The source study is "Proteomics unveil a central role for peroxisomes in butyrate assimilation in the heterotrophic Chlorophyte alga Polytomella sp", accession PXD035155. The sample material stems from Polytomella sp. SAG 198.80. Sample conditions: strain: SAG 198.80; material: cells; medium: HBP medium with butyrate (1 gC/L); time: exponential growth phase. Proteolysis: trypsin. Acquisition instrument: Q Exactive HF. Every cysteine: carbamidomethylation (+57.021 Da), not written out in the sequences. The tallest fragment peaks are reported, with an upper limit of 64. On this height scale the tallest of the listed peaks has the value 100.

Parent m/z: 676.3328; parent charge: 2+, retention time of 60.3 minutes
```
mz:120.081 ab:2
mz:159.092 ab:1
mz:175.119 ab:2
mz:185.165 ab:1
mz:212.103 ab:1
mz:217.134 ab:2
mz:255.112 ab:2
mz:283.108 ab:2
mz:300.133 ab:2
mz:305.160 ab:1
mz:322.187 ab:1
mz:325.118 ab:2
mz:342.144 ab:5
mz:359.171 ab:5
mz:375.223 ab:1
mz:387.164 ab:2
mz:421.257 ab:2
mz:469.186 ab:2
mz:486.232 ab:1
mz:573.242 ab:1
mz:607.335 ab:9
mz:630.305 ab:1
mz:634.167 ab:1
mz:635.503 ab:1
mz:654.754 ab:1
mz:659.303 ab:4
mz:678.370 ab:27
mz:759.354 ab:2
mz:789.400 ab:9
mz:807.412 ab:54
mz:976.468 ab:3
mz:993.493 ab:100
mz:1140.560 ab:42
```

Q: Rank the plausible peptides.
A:
* NPFWEAWVFR (confidence 99%)

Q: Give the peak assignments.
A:
175.119 → y1
322.187 → y2
421.257 → y3
607.335 → y4
678.370 → y5
807.412 → y6
993.493 → y7
1140.560 → y8
212.103 → b2
359.171 → b3
305.160 → y2-NH3
789.400 → y6-H2O
976.468 → y7-NH3
342.144 → b3-NH3
387.164 → internal WEA
486.232 → internal EAWV
573.242 → internal WEAW
120.081 → immonium F
159.092 → immonium W

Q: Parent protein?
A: Uncharacterized protein (PPAR00522_LOCUS54, A0A7S0Y945, Polytomella parva), residues 60 to 69.

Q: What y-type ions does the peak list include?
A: y1, y2, y3, y4, y5, y6, y7 and y8.

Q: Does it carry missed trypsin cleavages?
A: None were missed.

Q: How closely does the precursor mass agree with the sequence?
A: The m/z should be 676.3327 in theory, so the error is +0.1 ppm.